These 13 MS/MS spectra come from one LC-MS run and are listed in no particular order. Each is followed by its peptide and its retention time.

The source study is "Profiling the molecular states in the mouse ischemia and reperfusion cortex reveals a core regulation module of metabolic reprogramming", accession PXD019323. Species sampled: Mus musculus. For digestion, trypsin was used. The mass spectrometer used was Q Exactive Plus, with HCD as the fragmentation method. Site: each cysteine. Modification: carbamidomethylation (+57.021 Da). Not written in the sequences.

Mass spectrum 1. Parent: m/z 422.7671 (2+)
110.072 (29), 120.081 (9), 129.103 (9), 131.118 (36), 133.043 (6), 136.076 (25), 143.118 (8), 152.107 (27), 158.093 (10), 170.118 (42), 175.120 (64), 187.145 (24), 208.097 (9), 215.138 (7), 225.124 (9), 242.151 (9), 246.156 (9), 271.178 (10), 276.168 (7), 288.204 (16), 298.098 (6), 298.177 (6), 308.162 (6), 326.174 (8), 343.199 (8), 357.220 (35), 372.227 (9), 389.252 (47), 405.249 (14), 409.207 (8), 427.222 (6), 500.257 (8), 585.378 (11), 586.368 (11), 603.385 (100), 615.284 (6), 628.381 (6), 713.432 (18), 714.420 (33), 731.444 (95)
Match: LQITLTR (strong)
Fragment assignments: 158.093 y1-NH3 | 175.120 y1 | 187.145 internal IT-CO | 215.138 internal IT | 225.124 b2-NH3 | 242.151 b2 | 276.168 y2 | 343.199 internal QIT | 357.220 y6-H2O²⁺ | 372.227 y3-NH3 | 389.252 y3 | 585.378 y5-H2O | 603.385 y5 | 713.432 y6-H2O | 714.420 y6-NH3 | 731.444 y6
tR = 11.7 min

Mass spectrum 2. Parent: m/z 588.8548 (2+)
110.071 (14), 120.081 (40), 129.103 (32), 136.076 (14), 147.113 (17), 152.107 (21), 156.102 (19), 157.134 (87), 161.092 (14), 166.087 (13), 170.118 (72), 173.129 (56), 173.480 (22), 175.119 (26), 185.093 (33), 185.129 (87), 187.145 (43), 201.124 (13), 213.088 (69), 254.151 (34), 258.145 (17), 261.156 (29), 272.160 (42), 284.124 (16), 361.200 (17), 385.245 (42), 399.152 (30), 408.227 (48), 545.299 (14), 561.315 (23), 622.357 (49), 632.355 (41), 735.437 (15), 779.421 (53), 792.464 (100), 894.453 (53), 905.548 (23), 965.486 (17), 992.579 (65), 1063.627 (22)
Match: LASLGLK(hib)FNK (strong)
Fragment assignments: 120.081 immonium F | 129.103 y1-H2O | 147.113 y1 | 157.134 a2 | 173.129 internal SL-CO | 185.129 b2 | 201.124 internal SL | 254.151 b3-H2O | 258.145 internal SLG | 261.156 y2 | 272.160 b3 | 385.245 b4 | 408.227 y3 | 622.357 y4 | 735.437 y5 | 792.464 y6 | 905.548 y7 | 992.579 y8 | 1063.627 y9
tR = 30.4 min

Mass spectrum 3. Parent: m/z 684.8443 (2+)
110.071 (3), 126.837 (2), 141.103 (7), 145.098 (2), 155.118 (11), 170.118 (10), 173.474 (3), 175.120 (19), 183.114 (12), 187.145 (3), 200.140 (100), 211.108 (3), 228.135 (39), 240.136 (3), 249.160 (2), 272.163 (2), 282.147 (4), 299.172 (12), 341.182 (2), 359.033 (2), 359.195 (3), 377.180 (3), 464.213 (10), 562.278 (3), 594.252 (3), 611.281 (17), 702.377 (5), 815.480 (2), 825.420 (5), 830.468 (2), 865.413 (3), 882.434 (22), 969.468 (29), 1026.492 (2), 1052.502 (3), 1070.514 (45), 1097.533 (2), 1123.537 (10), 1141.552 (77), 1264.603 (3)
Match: NIATSGK(hib)FSSDR (strong)
Fragment assignments: 175.120 y1 | 200.140 a2 | 211.108 b2-NH3 | 228.135 b2 | 272.163 internal GK(hib) | 282.147 b3-NH3 | 299.172 b3 | 341.182 internal SGK(hib)-H2O | 359.195 internal SGK(hib) | 377.180 y3 | 464.213 y4 | 562.278 y10-H2O²⁺ | 594.252 y5-NH3 | 611.281 y5 | 825.420 y6 | 865.413 y7-NH3 | 882.434 y7 | 969.468 y8 | 1052.502 y9-H2O | 1070.514 y9 | 1123.537 y10-H2O | 1141.552 y10
tR = 17.1 min

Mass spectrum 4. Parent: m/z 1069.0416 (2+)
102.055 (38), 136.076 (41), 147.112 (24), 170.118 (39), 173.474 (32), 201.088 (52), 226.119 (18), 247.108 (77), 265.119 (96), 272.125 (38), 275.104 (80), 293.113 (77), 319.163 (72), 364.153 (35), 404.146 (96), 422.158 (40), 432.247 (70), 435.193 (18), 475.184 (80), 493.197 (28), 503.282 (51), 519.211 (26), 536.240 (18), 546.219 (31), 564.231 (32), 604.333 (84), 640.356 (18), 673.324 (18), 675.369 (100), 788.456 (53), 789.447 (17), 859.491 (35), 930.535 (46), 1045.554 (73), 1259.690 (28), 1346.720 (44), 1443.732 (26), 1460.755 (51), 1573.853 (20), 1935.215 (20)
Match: EYEAALNSK(hib)DAALATALGDK (strong)
Fragment assignments: 102.055 a1 | 136.076 immonium Y | 147.112 y1 | 201.088 internal EA | 265.119 a2 | 272.125 internal EAA | 275.104 b2-H2O | 293.113 b2 | 319.163 y3 | 364.153 internal YEA | 404.146 b3-H2O | 422.158 b3 | 432.247 y4 | 475.184 b4-H2O | 493.197 b4 | 503.282 y5 | 536.240 a5 | 546.219 b5-H2O | 564.231 b5 | 604.333 y6 | 675.369 y7 | 788.456 y8 | 859.491 y9 | 930.535 y10 | 1045.554 y11 | 1259.690 y12 | 1346.720 y13 | 1443.732 y14-NH3 | 1460.755 y14 | 1573.853 y15
tR = 38.4 min

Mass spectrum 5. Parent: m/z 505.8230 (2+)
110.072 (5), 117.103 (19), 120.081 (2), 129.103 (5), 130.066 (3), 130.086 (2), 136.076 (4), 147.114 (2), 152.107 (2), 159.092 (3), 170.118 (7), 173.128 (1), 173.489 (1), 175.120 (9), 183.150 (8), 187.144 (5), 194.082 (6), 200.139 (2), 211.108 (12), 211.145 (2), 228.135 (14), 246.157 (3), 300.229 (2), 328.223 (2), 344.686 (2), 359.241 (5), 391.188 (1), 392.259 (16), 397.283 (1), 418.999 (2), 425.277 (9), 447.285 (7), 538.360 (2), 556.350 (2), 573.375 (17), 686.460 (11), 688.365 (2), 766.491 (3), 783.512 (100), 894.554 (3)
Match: VQPIK(hib)LAR (strong)
Fragment assignments: 175.120 y1 | 183.150 internal PI-CO | 200.139 a2 | 211.108 b2-NH3 | 211.145 internal PI | 228.135 b2 | 246.157 y2 | 300.229 internal IK(hib)-CO | 328.223 internal IK(hib) | 359.241 y3 | 392.259 y6²⁺ | 425.277 internal PIK(hib) | 538.360 internal PIK(hib)L | 556.350 y4-NH3 | 573.375 y4 | 686.460 y5 | 766.491 y6-NH3 | 783.512 y6
tR = 20.4 min

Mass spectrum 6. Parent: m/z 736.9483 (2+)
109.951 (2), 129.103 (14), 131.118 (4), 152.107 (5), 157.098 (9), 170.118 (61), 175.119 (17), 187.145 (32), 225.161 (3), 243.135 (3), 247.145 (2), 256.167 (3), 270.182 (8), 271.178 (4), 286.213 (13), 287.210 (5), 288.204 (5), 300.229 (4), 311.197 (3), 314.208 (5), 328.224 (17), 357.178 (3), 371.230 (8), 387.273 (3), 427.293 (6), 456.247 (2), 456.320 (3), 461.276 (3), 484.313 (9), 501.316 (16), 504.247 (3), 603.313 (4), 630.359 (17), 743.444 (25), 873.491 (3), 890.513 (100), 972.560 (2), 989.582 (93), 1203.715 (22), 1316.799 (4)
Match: GVLK(hib)VFLENVIR (strong)
Fragment assignments: 129.103 a2 | 157.098 b2 | 175.119 y1 | 243.135 internal LE | 247.145 internal VF | 270.182 b3 | 271.178 y2-NH3 | 286.213 internal K(hib)V-CO | 288.204 y2 | 300.229 internal LK(hib)-CO | 314.208 internal K(hib)V | 328.224 internal LK(hib) | 357.178 internal LEN | 387.273 y3 | 427.293 internal VLK(hib) | 456.247 internal LENV | 456.320 a4 | 461.276 internal K(hib)VF | 484.313 b4 | 501.316 y4 | 504.247 internal FLEN | 630.359 y5 | 743.444 y6 | 873.491 y7-NH3 | 890.513 y7 | 989.582 y8 | 1203.715 y9 | 1316.799 y10
tR = 50.8 min

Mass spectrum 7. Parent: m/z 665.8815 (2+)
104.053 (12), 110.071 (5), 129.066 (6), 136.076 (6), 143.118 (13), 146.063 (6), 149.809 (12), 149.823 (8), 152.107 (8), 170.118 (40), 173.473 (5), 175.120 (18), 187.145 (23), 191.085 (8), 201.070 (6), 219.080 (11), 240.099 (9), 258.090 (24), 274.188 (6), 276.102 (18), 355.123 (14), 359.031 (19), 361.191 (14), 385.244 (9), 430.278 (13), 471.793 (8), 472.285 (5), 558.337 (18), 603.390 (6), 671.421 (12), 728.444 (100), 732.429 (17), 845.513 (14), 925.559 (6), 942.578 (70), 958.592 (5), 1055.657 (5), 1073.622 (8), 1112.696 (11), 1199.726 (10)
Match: MSGIK(hib)GLQGVVR (strong)
Fragment assignments: 104.053 immonium M | 175.120 y1 | 191.085 a2 | 201.070 b2-H2O | 219.080 b2 | 258.090 b3-H2O | 274.188 y2 | 276.102 b3 | 385.244 internal GIK(hib) | 430.278 y4 | 471.793 y8²⁺ | 558.337 y5 | 671.421 y6 | 728.444 y7 | 925.559 y8-NH3 | 942.578 y8 | 1055.657 y9 | 1112.696 y10 | 1199.726 y11
tR = 29.2 min

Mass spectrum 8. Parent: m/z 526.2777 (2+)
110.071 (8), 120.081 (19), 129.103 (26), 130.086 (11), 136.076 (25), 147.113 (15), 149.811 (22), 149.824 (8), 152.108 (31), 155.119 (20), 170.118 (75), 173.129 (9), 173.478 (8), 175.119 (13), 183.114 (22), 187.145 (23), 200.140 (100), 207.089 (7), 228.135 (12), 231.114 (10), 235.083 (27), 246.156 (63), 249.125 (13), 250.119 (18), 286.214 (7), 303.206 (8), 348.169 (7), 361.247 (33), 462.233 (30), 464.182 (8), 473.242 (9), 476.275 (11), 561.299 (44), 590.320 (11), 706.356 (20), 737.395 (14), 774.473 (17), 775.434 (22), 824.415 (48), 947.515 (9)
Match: NISFNDK(hib)K (strong)
Fragment assignments: 120.081 immonium F | 129.103 y1-H2O | 130.086 y1-NH3 | 147.113 y1 | 200.140 a2 | 228.135 b2 | 361.247 y2 | 462.233 b4 | 464.182 internal SFND | 476.275 y3 | 590.320 y4 | 737.395 y5 | 824.415 y6
tR = 16.2 min

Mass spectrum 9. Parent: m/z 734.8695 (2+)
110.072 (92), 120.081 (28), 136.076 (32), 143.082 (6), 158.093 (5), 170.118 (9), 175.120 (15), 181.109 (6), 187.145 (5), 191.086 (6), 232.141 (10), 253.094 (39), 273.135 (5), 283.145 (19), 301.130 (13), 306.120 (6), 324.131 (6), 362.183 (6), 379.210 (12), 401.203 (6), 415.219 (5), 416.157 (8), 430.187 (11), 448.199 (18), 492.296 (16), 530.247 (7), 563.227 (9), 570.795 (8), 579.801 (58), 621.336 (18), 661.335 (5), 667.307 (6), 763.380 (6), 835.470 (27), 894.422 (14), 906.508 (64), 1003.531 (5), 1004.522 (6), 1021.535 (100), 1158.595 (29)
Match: FYHDAK(hib)EIFGR (strong)
Fragment assignments: 110.072 immonium H | 120.081 immonium F | 136.076 immonium Y | 158.093 y1-NH3 | 175.120 y1 | 232.141 y2 | 253.094 internal HD | 273.135 internal YH-CO | 283.145 a2 | 301.130 internal YH | 324.131 internal HDA | 362.183 y3-NH3 | 379.210 y3 | 401.203 internal DAK(hib) | 415.219 internal AK(hib)E | 416.157 internal YHD | 430.187 b3-H2O | 448.199 b3 | 492.296 y4 | 530.247 internal DAK(hib)E | 563.227 b4 | 570.795 y9-H2O²⁺ | 579.801 y9²⁺ | 621.336 y5 | 661.335 y10²⁺ | 835.470 y6 | 906.508 y7 | 1003.531 y8-H2O | 1021.535 y8 | 1158.595 y9
tR = 26.2 min

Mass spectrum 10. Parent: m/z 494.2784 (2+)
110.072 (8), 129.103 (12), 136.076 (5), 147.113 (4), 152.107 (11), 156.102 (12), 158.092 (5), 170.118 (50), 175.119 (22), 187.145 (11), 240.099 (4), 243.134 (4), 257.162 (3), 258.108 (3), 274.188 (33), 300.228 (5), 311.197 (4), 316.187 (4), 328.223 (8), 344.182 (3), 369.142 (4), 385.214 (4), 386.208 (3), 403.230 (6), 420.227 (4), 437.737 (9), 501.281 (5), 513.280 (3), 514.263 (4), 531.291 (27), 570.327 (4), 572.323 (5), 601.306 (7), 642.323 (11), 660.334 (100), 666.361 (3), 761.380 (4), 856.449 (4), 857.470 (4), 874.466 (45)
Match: LK(hib)EQEVR (strong)
Fragment assignments: 158.092 y1-NH3 | 175.119 y1 | 240.099 internal EQ-H2O | 257.162 y2-NH3 | 258.108 internal EQ | 274.188 y2 | 300.228 a2 | 311.197 b2-NH3 | 316.187 internal K(hib)E-CO | 328.223 b2 | 344.182 internal K(hib)E | 386.208 y3-NH3 | 403.230 y3 | 437.737 y6²⁺ | 513.280 y4-H2O | 514.263 y4-NH3 | 531.291 y4 | 642.323 y5-H2O | 660.334 y5 | 856.449 y6-H2O | 874.466 y6
tR = 8.6 min

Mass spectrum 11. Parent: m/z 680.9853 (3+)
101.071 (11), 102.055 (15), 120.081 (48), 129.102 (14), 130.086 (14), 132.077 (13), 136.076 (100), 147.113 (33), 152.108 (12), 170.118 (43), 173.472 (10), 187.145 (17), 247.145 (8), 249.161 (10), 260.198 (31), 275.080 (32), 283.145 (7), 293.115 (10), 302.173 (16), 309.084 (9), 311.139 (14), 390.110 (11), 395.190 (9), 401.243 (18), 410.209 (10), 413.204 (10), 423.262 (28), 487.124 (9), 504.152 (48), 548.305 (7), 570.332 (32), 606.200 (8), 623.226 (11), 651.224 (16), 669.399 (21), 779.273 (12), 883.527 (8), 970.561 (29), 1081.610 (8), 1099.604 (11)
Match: NCNDFQYESK(hib)VFYLK (strong)
Fragment assignments: 101.071 immonium Q | 102.055 immonium E | 120.081 immonium F | 129.102 y1-H2O | 130.086 y1-NH3 | 136.076 immonium Y | 147.113 y1 | 247.145 internal VF | 260.198 y2 | 275.080 b2 | 283.145 internal FY-CO | 293.115 internal YE | 302.173 internal SK(hib) | 311.139 internal FY | 390.110 internal CND | 401.243 internal SK(hib)V | 410.209 internal VFY | 423.262 y3 | 487.124 b4-NH3 | 504.152 b4 | 548.305 internal SK(hib)VF | 570.332 y4 | 623.226 a5 | 651.224 b5 | 669.399 y5 | 779.273 b6 | 883.527 y6 | 970.561 y7 | 1081.610 y8-H2O | 1099.604 y8
tR = 37.6 min

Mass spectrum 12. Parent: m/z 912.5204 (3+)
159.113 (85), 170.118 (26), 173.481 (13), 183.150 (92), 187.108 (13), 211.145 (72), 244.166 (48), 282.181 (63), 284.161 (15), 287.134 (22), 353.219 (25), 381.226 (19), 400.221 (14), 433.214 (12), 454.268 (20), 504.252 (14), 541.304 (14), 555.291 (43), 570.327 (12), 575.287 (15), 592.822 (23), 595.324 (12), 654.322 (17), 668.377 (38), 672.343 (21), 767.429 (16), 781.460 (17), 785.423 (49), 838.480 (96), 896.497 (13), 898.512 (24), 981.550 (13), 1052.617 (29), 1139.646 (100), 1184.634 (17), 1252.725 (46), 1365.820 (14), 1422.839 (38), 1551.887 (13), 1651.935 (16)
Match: SVPLAATSMLITQGLISK(hib)GILSSHPK (strong)
Fragment assignments: 159.113 a2 | 183.150 internal PL-CO | 187.108 b2 | 211.145 internal PL | 244.166 y2 | 282.181 internal PLA | 284.161 b3 | 287.134 internal TQG | 353.219 internal PLAA | 381.226 y3 | 400.221 internal ITQG | 433.214 internal TSML | 454.268 internal PLAAT | 541.304 internal PLAATS | 555.291 y5 | 570.327 y10²⁺ | 668.377 y6 | 767.429 y14-NH3²⁺ | 781.460 y7 | 838.480 y8 | 1052.617 y9 | 1139.646 y10 | 1252.725 y11 | 1365.820 y12 | 1422.839 y13 | 1651.935 y15
tR = 51.1 min

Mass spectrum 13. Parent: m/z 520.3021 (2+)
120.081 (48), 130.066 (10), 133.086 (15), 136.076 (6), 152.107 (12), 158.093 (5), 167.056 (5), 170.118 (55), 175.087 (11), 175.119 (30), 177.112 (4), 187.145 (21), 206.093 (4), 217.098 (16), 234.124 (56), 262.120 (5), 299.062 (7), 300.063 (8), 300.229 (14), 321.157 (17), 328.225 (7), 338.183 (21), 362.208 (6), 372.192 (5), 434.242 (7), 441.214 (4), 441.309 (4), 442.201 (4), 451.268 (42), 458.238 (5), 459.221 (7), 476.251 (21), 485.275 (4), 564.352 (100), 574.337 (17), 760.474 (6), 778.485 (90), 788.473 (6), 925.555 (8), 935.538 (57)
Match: NFK(hib)IIYR (strong)
Fragment assignments: 120.081 immonium F | 136.076 immonium Y | 158.093 y1-NH3 | 175.119 y1 | 234.124 a2 | 262.120 b2 | 300.229 internal K(hib)I-CO | 321.157 y2-NH3 | 328.225 internal K(hib)I | 338.183 y2 | 362.208 internal FK(hib) | 434.242 y3-NH3 | 441.309 internal K(hib)II | 451.268 y3 | 458.238 b3-H2O | 459.221 b3-NH3 | 476.251 b3 | 564.352 y4 | 778.485 y5 | 925.555 y6
tR = 27.1 min